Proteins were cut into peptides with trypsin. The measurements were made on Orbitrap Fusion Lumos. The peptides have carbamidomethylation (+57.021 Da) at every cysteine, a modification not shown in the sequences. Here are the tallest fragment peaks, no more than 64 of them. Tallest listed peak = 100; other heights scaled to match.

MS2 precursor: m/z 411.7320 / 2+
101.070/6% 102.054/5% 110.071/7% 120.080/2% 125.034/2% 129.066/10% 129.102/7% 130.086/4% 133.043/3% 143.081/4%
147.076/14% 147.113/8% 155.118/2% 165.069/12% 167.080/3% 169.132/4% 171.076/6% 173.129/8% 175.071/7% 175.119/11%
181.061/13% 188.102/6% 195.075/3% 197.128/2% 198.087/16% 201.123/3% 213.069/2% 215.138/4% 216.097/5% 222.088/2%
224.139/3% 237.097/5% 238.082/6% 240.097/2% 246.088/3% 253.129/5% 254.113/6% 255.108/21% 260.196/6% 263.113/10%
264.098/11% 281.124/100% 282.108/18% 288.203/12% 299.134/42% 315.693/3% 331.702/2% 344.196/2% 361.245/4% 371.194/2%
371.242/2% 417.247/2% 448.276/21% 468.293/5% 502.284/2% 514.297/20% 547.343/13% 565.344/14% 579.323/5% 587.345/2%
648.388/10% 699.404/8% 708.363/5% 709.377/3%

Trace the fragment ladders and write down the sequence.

The precursor at m/z 411.7320 with charge 2+ has a neutral mass of 821.449 Da.

y series read C-terminus first; origin at water plus a proton (19.018):
y1 147.113: +128.095 = K
y2 260.196: +113.083 = L/I
y3 361.245: +101.049 = T
y4 448.276: +87.031 = S
y5 547.343: +99.067 = V
y6 648.388: +101.045 = T
Gap from the last y ion to MH+: 174.07 = a gap consistent with S + S

Result: (174.07 Da)TVSTLK, incomplete where a mass is shown. L is written for L/I.

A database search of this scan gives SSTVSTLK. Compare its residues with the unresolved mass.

174.07 Da is SS, whose residues add up to 174.064.
Whole peptide: calculated 821.449 Da, measured 821.449.

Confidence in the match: high, 99%
Assignments:
| m/z | ion |
|---|---|
| 129.102 | y1-H2O |
| 130.086 | y1-NH3 |
| 147.076 | a2 |
| 147.113 | y1 |
| 175.071 | b2 |
| 260.196 | y2 |
| 315.693 | y6-H2O++ |
| 361.245 | y3 |
| 448.276 | y4 |
| 547.343 | y5 |
| 648.388 | y6 |